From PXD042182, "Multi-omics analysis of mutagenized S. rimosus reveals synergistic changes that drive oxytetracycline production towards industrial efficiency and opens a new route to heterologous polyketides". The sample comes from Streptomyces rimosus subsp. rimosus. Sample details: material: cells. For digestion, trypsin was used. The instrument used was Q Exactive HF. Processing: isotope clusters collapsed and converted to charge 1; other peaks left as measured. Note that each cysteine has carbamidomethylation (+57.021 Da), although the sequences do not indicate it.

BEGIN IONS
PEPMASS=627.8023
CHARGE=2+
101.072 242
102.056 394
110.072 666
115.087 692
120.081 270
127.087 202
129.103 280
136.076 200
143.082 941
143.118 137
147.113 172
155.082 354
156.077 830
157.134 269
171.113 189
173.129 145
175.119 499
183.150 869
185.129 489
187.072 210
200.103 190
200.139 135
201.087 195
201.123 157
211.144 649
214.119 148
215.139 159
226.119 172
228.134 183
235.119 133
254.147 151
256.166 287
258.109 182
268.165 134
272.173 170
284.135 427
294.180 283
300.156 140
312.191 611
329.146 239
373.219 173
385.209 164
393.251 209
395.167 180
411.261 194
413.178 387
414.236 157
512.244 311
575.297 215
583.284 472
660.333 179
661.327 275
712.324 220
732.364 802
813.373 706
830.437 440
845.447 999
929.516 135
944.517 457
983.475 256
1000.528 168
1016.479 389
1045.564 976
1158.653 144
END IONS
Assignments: 156.077 -> y1 +H, 284.135 -> y3 +GA, 413.178 -> y4 +E, 512.244 -> y5 +V, 583.284 -> y6 +A, 712.324 -> y7 +E, 813.373 -> y8 +T, 983.475 -> y10 +GL, 143.082 -> b2 +AA, 329.146 -> b4 +EG, 395.167 -> y4-H2O, 115.087 -> a2, 258.109 -> internal AEG, 300.156 -> internal EGL, 102.056 -> imm E, 110.072 -> imm H
Assignment: AAEGLTEAVEGAH - secure, 99%
Chemical formula: C52H83N15O21
Monoisotopic mass: 1253.5888 Da
Backbone bonds with an ion: 10 of 12
Protein's organism: Streptomyces rimosus
Precursor neutral mass: 1253.590 Da
Cleavage: one end was not made by the enzyme